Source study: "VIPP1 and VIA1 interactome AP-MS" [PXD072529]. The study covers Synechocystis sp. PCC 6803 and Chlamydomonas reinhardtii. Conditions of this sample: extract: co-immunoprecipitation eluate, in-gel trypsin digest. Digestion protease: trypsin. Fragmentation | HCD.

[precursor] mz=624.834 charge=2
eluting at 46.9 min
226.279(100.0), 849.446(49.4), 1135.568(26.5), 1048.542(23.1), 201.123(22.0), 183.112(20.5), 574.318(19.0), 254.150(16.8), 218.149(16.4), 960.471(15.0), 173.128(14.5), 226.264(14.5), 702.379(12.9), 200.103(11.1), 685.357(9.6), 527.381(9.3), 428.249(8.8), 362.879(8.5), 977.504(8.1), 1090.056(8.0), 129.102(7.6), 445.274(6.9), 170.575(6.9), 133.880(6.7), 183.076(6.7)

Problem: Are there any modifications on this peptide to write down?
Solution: No, none.

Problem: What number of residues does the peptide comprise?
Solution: It contains 11 residues.

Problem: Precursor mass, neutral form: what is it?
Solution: Mass (neutral) 1247.653 Da, computed as (m/z − 1.00728) × 2.

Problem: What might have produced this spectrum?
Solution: LSAQFQEQVAK
Conf.: 0.99

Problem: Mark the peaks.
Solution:
m/z 129.102: y1-H2O+
m/z 173.128: a2+
m/z 183.112: b2-H2O+
m/z 200.103: internal AQ
m/z 201.123: b2+
m/z 218.149: y2+
m/z 254.150: b3-H2O+
m/z 428.249: y4-NH3+
m/z 445.274: y4+
m/z 574.318: y5+
m/z 685.357: y6-NH3+
m/z 702.379: y6+
m/z 849.446: y7+
m/z 960.471: y8-NH3+
m/z 977.504: y8+
m/z 1048.542: y9+
m/z 1135.568: y10+

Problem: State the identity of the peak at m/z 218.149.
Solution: It is y2+ at m/z 218.149: the last 2 residues (AK), charge 1+.

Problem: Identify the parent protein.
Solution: Proton pump-interactor 1 (CHLRE_03g194350v5, A0A2K3DYI3, Chlamydomonas reinhardtii), residues 83 to 93.

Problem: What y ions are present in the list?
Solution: y2, y4, y5, y6, y7, y8, y9 and y10.

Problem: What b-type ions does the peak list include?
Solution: b2.